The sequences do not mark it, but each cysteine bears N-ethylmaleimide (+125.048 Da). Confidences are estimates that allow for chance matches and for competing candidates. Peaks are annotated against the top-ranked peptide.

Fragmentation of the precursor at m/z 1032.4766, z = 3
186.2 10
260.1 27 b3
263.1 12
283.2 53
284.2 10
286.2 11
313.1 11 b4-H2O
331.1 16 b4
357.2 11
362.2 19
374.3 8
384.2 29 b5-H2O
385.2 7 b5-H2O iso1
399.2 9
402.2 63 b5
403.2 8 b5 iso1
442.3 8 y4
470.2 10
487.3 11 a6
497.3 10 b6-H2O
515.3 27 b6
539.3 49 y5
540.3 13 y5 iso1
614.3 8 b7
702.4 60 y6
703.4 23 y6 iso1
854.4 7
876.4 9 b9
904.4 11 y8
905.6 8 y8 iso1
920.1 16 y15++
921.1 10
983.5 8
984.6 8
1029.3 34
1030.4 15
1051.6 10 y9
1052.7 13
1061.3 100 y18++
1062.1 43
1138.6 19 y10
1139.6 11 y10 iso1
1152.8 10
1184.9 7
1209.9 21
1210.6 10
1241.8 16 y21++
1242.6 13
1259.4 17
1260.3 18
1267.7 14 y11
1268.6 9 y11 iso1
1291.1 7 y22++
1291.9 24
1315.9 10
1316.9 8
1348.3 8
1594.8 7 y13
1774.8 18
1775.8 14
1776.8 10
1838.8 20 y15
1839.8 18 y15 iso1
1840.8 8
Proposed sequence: SGDAAIVDM[+15.9949]VPGKPM[+15.9949]CVESFSDYPPLGR (firm)
PTMs: oxidation on M9 and oxidation on M15
Elemental formula: C134H207N33O45S3
Error: -0.2 ppm
Intensity explained: 57%
Bond coverage: 16 of 27
Order taken from the database: S1-D3, D8-M9, P11-K13, P14-M15, C16-V17, S21-D22, P25-R28

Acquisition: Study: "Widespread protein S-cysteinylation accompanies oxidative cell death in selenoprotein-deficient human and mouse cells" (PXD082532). Species listed for the study: Homo sapiens and Mus musculus. Conditions of this sample: extract: in-gel tryptic digest. Proteins were proteolysed with trypsin. Fragmentation by HCD; spectra measured on Orbitrap Fusion Lumos. Fragment masses are of low resolution, good to about 0.5 m/z.